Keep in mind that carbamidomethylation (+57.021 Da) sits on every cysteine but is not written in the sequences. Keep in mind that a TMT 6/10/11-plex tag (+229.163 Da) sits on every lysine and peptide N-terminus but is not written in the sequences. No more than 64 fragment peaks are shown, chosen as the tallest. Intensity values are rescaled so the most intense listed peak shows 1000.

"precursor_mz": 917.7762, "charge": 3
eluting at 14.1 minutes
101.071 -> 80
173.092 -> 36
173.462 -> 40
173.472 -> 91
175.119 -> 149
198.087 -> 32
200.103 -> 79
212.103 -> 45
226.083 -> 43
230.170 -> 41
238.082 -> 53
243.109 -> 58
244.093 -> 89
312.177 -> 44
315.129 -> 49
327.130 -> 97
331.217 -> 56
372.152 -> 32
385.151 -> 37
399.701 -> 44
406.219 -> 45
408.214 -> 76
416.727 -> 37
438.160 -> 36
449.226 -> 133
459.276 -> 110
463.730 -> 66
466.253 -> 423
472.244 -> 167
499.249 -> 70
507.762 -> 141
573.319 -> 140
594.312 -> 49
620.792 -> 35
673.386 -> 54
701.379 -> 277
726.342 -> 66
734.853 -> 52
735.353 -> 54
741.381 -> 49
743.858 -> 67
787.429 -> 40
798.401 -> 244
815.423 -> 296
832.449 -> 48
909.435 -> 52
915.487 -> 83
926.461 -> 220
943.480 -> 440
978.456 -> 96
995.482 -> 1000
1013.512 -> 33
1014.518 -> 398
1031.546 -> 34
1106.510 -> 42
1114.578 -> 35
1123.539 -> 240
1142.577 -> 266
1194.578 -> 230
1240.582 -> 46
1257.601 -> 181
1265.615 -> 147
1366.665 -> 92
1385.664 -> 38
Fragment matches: 175.119 [y1]; 312.177 [y2]; 466.253 [y4]; 594.312 [y5]; 741.381 [y6]; 798.401 [y7]; 399.701 [y7++]; 926.461 [y8]; 463.730 [y8++]; 995.482 [y9]; 1123.539 [y10]; 1194.578 [y11]; 1265.615 [y12]; 1366.665 [y13]; 331.217 [b1]; 459.276 [b2]; 573.319 [b3]; 701.379 [b4]; 815.423 [b5]; 943.480 [b6]; 1014.518 [b7]; 1142.577 [b8]; 1257.601 [b9]; 1385.664 [b10]; 449.226 [y4-NH3]; 909.435 [y8-NH3]; 978.456 [y9-NH3]; 1106.510 [y10-NH3]; 1240.582 [b9-NH3]; 673.386 [a4]; 787.429 [a5]; 915.487 [a6]; 1114.578 [a8]; 173.092 [internal-TA]; 198.087 [internal-QS[-18.0106]]; 200.103 [internal-QA]; 243.109 [internal-QN]; 244.093 [internal-QD]; 315.129 [internal-AQD]; 372.152 [internal-QDQ]; 101.071 [imm Q]; 230.170 [whole tag]
Putative peptide: TQNQNQAQDQTAAQS[-18.0106]QGFQPGHR, 0.90
Theoretical neutral mass: 2750.3072 Da | Precursor mass error: -0.2 ppm | Bonds covered: 21 of 22 | Protein's organism: Chaetomium thermophilum | Precursor neutral mass: 2750.307 Da | Residues whose order the peaks leave open: P20-G21

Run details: Sample from Thermochaetoides thermophila. The sample: strain: CGMCC 3.17990; material: mycelium; medium: CCM medium; time: 3 days growth; temperature: 30, 50 and 55 °C mixed in one TMT set; fraction: 1. Digested with trypsin. Spectra were acquired by HCD fragmentation; the instrument was Q Exactive Plus.